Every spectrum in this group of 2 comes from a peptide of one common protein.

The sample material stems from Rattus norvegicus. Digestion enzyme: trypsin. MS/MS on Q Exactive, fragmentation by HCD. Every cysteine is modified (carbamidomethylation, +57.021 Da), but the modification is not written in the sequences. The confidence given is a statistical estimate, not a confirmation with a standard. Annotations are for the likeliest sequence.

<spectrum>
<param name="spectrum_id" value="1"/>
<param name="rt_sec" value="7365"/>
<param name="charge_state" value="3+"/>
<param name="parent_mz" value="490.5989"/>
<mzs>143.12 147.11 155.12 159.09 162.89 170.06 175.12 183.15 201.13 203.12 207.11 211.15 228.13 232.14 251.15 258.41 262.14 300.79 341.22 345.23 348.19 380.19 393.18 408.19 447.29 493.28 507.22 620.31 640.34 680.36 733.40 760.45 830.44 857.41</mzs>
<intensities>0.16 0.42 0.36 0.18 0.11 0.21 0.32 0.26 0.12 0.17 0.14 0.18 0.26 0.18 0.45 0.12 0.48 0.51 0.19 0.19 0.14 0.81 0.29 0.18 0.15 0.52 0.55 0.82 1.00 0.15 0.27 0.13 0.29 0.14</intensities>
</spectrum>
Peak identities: 147.11 = y1, 183.15 = int PL-CO, 211.15 = int PL, 228.13 = int LN, 251.15 = b2, 262.14 = y2, 341.22 = int LLN, 380.19 = b3, 393.18 = y3, 493.28 = b4, 507.22 = y4, 620.31 = y5, 640.34 = b5, 830.44 = y7
Rank 1: IHELFPLLNMDK - 99%

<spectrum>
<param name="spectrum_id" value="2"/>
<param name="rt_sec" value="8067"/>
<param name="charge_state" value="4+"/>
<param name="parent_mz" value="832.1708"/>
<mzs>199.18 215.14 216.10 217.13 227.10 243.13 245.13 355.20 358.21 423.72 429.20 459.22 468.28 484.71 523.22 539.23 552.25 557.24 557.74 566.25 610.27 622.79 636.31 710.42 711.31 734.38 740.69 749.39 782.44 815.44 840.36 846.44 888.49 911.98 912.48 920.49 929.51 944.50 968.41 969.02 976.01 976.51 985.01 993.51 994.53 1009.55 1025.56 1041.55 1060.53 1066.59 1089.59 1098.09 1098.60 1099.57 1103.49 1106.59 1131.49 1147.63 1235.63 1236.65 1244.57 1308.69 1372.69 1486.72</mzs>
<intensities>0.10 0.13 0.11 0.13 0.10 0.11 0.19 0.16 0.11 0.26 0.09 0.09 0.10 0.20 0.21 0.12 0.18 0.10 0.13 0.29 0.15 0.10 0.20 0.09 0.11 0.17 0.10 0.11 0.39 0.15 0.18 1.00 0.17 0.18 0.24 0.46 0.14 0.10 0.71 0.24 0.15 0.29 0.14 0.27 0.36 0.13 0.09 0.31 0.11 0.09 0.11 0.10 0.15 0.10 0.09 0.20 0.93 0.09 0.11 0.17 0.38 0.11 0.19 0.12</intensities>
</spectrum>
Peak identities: 215.14 = int IE-CO, 216.10 = b2, 217.13 = int FP-CO, 227.10 = int EP, 243.13 = int IE, 245.13 = int FP, 355.20 = int PEK, 358.21 = int LFP, 423.72 = y7^2+, 459.22 = y4-CH4SO, 468.28 = int PEKI, 484.71 = b8^2+, 523.22 = y4, 539.23 = b4, 557.24 = b9-H2O^2+, 557.74 = b9-NH3^2+, 566.25 = b9^2+, 610.27 = b5, 622.79 = b10^2+, 636.31 = y5, 711.31 = b6, 734.38 = y12-H2O^2+, 740.69 = b18^3+, 749.39 = y6, 782.44 = y7-CH4SO, 840.36 = b7, 846.44 = y7, 888.49 = y15-CH4SO^2+, 911.98 = y15-NH3^2+, 912.48 = y15-NH3^2+ isotope, 920.49 = y15^2+, 929.51 = y8-CH4SO, 968.41 = b8, 976.01 = y16-H2O^2+, 976.51 = y16-H2O^2+ isotope, 985.01 = y16^2+, 993.51 = y8, 1009.55 = y17-CH4SO^2+, 1041.55 = y17^2+, 1060.53 = b26^3+, 1089.59 = y18-NH3^2+, 1098.09 = y18^2+, 1098.60 = y18^2+ isotope, 1103.49 = a9, 1106.59 = y9, 1131.49 = b9, 1235.63 = y10, 1244.57 = b10, 1308.69 = y11-CH4SO, 1372.69 = y11
Rank 1: TNWHATEQYIIEPEKIHELFPLLNM[Oxidation]DK - 99%

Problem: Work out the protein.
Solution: Dimethylglycine dehydrogenase, mitochondrial (Dmgdh, Q63342).

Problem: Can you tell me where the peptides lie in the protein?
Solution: TNWHATEQYIIEPEKIHELFPLLNMDK (147-173), IHELFPLLNMDK (162-173).

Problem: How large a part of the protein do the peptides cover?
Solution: Coverage: 27 of 857 residues, 3%.